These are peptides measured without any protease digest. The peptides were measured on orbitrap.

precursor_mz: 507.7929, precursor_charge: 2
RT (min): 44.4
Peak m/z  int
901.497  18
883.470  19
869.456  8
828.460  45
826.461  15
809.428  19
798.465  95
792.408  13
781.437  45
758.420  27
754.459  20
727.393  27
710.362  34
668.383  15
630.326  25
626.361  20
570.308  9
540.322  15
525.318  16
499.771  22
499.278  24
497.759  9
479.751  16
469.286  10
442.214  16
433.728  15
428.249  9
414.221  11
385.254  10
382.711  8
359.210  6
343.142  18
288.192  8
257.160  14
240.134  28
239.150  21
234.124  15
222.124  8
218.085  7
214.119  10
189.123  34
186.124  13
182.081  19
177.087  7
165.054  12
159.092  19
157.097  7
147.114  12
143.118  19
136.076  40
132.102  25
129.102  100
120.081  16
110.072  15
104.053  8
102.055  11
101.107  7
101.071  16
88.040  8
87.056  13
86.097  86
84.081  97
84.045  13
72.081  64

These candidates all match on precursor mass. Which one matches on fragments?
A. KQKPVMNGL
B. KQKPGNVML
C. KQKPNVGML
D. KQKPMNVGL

The answer is KQKPMNVGL, option D. For the b and y ions, the match counts are 8 for A, 6 for B, 6 for C and 10 for D.

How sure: high, 99%
Annotated peaks: 72.081 imm(V); 84.045 imm(Q-NH3); 84.081 imm(K-NH3); 86.097 imm(L/I); 87.056 imm(N); 101.071 imm(Q); 101.107 a1; 104.053 imm(M); 132.102 y1; 189.123 y2; 239.150 b2-H2O; 240.134 b2-NH3; 257.160 b2; 288.192 y3; 343.142 internal PMN; 385.254 b3; 433.728 b8-NH3²⁺; 442.214 internal PMNV; 499.278 p-NH3²⁺; 630.326 y6; 710.362 b6-NH3; 727.393 b6; 758.420 y7; 798.465 a7; 809.428 b7-NH3; 826.461 b7; 869.456 y8-NH3; 883.470 b8